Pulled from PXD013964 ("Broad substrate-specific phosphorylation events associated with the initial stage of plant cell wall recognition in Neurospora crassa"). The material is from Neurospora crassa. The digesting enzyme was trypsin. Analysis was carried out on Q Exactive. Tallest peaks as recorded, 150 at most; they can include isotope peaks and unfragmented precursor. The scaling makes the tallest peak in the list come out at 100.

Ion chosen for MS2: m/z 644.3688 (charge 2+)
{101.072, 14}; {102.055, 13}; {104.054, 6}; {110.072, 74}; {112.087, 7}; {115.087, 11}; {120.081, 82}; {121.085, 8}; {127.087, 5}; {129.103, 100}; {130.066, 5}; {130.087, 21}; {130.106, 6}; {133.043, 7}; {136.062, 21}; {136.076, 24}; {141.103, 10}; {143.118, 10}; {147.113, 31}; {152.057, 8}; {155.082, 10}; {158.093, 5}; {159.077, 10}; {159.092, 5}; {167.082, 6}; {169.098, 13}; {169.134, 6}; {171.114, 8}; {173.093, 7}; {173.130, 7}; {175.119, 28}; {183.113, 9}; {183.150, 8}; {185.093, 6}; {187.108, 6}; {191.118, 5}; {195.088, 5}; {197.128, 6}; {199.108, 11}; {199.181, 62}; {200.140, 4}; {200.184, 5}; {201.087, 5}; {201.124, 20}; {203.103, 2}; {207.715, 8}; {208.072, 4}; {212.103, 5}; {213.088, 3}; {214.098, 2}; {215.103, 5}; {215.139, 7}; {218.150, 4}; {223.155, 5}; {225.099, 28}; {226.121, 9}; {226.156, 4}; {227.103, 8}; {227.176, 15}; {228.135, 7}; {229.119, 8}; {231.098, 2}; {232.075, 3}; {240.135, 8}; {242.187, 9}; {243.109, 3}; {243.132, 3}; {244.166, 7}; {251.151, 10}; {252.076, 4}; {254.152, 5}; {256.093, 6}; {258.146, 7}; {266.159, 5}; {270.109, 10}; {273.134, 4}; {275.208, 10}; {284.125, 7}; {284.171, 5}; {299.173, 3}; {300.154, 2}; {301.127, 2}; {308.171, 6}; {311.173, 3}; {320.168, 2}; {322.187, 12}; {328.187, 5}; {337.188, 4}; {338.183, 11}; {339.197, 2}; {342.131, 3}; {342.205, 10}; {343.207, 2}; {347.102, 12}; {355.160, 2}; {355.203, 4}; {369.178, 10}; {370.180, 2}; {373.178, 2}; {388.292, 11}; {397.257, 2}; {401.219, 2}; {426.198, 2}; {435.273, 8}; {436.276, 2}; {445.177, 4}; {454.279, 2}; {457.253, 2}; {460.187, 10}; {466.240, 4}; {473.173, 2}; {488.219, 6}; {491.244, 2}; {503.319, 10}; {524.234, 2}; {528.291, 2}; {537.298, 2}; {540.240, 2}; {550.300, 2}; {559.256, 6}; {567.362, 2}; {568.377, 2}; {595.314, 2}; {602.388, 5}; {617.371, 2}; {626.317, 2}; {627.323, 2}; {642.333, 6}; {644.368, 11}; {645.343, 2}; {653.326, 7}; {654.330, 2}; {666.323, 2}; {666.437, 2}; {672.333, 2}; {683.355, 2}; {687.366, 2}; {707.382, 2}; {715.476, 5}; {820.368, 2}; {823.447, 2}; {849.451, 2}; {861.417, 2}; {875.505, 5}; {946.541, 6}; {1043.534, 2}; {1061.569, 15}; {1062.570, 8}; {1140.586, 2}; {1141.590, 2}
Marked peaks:
- y1, 147.113
- y2, 275.208
- y3, 388.292
- y4, 503.319
- y5, 602.388
- y6, 715.476
- y7, 875.505
- y8, 946.541
- y9, 1061.569
- b2, 227.176
- b3, 342.205
- y1-H2O, 129.103
- y1-NH3, 130.087
- a2, 199.181
- precursor^2, 644.368
- immonium C(cam), 133.043
- y1-H2O+i, 130.106
- a2+i, 200.184
- b3+i, 343.207
- y9+i, 1062.570
Match: LLDAC[Carbamidomethyl]LVDLKK
Estimated probability: 0.99
Molecular formula: C57H102N14O17S | Share of listed intensity explained: 28% | Residues the ladder does not order: none